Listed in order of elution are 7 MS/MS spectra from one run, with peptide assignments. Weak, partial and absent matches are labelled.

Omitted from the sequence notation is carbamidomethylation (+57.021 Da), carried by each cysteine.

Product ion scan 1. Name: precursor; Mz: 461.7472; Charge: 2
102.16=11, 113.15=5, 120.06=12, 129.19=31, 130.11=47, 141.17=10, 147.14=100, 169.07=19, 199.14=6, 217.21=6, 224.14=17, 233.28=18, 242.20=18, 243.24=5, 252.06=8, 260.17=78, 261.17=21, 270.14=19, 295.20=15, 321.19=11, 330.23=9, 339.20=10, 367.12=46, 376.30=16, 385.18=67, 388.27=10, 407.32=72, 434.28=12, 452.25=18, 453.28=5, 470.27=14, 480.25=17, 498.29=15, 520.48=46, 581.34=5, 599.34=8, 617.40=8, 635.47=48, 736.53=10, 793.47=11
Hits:
* EGTDLFLK 99%
Formula: C42H67N9O14; Calculated mass: 921.4807 Da; Precursor mass error: -1.0 ppm; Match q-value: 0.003; Residues the ladder does not order: F6-L7
Peak assignments: 102.16 [a1]; 120.06 [imm. F]; 129.19 [y1-H2O]; 130.11 [y1-NH3]; 147.14 [y1]; 169.07 [b2-H2O]; 242.20 [y2-H2O]; 260.17 [a3 or y2]; 270.14 [b3-H2O]; 385.18 [b4-H2O]; 388.27 [y7-H2O++]; 407.32 [y3]; 498.29 [b5-H2O]; 520.48 [y4]; 617.40 [y5-H2O]; 635.47 [y5]; 736.53 [y6]; 793.47 [y7]

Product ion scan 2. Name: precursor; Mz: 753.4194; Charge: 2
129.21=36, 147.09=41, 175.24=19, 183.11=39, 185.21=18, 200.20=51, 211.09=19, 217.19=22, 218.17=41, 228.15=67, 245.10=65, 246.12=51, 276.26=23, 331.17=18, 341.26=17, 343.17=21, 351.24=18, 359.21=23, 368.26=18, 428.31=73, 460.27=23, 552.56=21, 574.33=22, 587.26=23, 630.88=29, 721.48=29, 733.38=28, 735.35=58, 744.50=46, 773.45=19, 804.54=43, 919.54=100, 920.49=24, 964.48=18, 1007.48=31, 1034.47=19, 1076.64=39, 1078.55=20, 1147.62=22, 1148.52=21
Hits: unknown

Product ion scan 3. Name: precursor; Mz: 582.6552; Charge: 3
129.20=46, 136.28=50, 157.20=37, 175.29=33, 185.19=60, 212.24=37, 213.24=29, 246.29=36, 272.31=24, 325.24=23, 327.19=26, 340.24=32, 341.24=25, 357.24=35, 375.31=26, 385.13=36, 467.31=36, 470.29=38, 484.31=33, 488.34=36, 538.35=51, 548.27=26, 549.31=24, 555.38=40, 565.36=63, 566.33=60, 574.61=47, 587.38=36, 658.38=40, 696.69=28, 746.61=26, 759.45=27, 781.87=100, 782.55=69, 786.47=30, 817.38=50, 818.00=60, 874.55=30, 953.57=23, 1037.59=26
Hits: none found

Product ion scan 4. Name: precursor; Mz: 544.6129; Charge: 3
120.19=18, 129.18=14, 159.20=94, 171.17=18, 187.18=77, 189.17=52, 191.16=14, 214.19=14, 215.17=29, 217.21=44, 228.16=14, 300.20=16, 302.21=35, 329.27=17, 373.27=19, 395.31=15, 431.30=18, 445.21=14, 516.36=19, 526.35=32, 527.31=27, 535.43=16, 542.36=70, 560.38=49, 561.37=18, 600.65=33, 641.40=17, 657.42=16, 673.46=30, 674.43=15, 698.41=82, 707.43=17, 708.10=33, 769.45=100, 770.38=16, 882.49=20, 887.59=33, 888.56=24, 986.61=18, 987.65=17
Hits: no confident match

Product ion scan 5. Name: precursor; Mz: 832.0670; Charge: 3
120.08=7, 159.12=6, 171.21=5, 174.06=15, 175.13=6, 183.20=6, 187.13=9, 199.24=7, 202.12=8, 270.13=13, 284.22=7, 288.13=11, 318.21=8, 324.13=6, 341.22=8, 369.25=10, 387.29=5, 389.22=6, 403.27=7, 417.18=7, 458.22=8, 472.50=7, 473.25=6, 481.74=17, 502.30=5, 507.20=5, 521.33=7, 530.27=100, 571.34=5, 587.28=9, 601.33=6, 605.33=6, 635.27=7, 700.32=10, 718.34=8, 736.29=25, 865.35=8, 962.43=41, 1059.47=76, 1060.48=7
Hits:
* GETYMAAWNVSGMNTFGRFKAR 35%
* something unlisted 65%
Peak assignments: 120.08 [imm. F]; 187.13 [b2]; 270.13 [b3-H2O]; 288.13 [b3]; 521.33 [y4]; 635.27 [b6-H2O]; 736.29 [y13++]

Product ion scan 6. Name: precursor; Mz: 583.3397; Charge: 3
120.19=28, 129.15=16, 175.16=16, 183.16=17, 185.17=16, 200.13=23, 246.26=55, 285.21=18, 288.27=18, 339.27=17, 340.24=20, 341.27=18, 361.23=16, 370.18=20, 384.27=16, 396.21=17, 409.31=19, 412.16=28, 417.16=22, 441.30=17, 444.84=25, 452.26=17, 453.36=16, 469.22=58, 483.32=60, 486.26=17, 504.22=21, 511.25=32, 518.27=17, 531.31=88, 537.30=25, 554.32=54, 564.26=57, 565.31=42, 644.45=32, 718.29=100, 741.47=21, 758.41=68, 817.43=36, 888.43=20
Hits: no peptide assigned

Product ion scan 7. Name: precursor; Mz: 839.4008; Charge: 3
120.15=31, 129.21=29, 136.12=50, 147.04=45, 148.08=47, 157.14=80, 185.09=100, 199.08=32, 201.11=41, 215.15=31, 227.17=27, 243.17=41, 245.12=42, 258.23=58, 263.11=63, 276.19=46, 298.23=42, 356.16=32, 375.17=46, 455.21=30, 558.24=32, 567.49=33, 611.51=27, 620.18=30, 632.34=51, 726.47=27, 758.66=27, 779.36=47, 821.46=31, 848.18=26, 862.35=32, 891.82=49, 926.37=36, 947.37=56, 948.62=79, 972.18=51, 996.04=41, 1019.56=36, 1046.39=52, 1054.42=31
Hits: unknown

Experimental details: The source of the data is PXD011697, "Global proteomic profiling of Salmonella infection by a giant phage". The sample: organism: Salmonella enterica serovar Typhimurium; material: cells; medium: M9CA medium with glucose. Digestion was done with trypsin. Spectra were acquired on Orbitrap Fusion Lumos. Low-resolution MS/MS; allow 0.5 m/z on fragment masses.